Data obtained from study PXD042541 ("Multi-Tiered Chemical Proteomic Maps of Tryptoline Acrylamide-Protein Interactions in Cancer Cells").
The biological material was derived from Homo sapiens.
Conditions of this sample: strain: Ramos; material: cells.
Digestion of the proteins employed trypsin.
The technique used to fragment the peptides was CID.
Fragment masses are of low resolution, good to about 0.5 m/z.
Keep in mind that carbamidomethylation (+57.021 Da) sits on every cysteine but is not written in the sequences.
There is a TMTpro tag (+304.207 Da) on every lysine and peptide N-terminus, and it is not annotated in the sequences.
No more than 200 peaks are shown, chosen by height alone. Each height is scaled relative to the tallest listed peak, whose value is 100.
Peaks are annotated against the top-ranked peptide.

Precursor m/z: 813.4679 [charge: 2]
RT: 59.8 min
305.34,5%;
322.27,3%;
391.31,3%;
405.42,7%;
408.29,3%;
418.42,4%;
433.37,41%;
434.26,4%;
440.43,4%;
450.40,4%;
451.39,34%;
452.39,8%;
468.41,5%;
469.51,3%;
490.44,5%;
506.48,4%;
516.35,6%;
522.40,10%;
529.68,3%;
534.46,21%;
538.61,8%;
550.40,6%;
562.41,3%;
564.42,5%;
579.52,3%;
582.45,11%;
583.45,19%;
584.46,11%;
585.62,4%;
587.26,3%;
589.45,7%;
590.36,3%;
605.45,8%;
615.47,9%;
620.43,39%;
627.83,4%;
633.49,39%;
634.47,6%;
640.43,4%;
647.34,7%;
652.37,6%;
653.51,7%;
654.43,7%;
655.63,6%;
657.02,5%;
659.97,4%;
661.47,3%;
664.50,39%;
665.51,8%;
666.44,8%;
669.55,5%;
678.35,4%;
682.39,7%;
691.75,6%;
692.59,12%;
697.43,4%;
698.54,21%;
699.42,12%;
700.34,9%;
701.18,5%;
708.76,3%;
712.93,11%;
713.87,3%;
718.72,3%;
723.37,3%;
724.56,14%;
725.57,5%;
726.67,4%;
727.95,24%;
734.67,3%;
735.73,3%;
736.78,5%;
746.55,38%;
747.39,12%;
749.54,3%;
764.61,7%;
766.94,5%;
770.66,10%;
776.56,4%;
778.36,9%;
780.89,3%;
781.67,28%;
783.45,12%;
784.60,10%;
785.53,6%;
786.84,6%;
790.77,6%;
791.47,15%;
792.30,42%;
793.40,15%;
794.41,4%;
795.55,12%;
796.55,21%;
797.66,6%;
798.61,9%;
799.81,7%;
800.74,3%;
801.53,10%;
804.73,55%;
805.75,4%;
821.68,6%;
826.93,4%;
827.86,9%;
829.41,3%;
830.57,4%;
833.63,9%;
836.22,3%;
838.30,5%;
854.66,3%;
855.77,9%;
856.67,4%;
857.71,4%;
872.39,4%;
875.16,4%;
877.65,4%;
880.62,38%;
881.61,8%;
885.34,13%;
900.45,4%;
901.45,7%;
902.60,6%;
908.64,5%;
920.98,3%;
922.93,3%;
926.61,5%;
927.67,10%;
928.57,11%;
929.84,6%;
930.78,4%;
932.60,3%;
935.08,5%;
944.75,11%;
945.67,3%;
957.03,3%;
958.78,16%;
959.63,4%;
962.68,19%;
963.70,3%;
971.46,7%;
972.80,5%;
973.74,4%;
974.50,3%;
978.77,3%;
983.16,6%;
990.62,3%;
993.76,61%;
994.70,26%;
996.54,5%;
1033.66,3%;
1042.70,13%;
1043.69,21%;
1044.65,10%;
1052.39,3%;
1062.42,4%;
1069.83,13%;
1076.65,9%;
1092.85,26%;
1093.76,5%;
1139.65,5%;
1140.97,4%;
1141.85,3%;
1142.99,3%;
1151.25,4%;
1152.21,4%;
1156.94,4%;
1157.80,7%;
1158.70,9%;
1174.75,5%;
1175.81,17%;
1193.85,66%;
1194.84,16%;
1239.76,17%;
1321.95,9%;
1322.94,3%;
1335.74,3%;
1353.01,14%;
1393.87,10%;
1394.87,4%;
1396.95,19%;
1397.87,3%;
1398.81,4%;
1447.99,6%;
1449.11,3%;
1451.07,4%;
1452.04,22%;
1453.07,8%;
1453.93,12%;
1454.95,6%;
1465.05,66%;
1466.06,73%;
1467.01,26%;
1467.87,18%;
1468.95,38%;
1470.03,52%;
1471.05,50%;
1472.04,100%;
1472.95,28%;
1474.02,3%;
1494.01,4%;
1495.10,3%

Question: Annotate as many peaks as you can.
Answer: 405.42 = a1, 433.37 = b1, 434.26 = b1 iso1, 506.48 = a2, 534.46 = b2, 550.40 = y4, 605.45 = a3, 615.47 = b3-H2O, 633.49 = b3, 634.47 = b3 iso1, 664.50 = y5, 665.51 = y5 iso1, 718.72 = a4, 746.55 = b4, 747.39 = b4 iso1, 804.73 = precursor-H2O^2+, 833.63 = b5, 880.62 = y7, 881.61 = y7 iso1, 944.75 = b6-H2O, 962.68 = b6, 963.70 = b6 iso1, 993.76 = y8, 994.70 = y8 iso1, 1076.65 = b7, 1092.85 = y9, 1093.76 = y9 iso1, 1175.81 = y10-H2O, 1193.85 = y10, 1194.84 = y10 iso1, 1239.76 = b8, 1353.01 = b9, 1452.04 = b10, 1453.07 = b10 iso1

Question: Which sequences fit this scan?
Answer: QTVISENYLVR 0.99